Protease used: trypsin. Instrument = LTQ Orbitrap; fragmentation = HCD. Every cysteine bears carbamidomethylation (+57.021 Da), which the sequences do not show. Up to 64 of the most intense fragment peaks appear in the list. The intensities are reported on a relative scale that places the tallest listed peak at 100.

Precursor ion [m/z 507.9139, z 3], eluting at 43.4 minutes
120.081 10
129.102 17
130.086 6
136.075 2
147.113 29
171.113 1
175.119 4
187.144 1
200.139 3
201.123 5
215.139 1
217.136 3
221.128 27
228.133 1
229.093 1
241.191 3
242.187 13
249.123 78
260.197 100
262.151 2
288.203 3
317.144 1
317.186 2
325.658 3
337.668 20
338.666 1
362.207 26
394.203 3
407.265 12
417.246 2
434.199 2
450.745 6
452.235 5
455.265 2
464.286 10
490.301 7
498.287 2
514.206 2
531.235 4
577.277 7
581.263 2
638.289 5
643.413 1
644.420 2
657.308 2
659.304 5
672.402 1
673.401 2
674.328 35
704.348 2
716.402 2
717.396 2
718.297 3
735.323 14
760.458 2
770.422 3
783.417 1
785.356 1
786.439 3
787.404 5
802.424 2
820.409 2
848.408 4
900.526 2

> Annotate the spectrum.
m/z 175.119: y1 +R
m/z 288.203: y2 +L
m/z 417.246: y3 +E
m/z 577.277: y4 +C
m/z 674.328: y5 +P
m/z 337.668: y5²⁺
m/z 200.139: b2 +KA
m/z 531.235: b5 +CGN
m/z 735.323: b7 +FG
m/z 848.408: b8 +I
m/z 657.308: y5-NH3
m/z 514.206: b5-NH3
m/z 718.297: b7-NH3
m/z 820.409: a8
m/z 120.081: imm. F

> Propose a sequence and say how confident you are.
KACGNFGIPCELR, firm

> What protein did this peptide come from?
Bifunctional phosphoribosylaminoimidazole carboxylase/phosphoribosylaminoimidazole succinocarboxamide synthetase (PAICS, P22234), residues 286 to 298.

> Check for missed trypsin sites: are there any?
The chain stayed uncut after K1, which makes 1.

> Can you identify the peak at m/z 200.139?
The identity of the m/z 200.139 peak is b2: the first 2 residues (KA), charge 1+.